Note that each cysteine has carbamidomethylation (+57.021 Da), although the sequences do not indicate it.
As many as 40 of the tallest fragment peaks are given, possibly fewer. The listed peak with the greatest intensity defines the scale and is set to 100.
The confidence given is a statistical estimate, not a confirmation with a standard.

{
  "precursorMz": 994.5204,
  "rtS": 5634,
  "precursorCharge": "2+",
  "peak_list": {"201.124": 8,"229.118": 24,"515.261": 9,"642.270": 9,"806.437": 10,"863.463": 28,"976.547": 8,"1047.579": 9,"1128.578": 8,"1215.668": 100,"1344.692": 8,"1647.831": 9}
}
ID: EVISTDGAPAALGPYSQAIK (fairly confident, 90%)
Error: +0.0 ppm
Backbone bonds with an ion: 6 of 19
Peak assignments:
806.437,y7+
863.463,y8+ +G
976.547,y9+ +L
1047.579,y10+ +A
1215.668,y12+ +PA
229.118,b2+ +EV
201.124,a2+

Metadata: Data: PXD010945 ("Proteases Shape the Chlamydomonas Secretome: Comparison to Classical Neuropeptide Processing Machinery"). The biological material was derived from Chlamydomonas reinhardtii. Sample details: material: soluble secretome of mating gametes; extract: SDS-PAGE gel slice, tryptic digest. Protein cleavage by trypsin. The mass spectrometer used for acquisition was Orbitrap Fusion.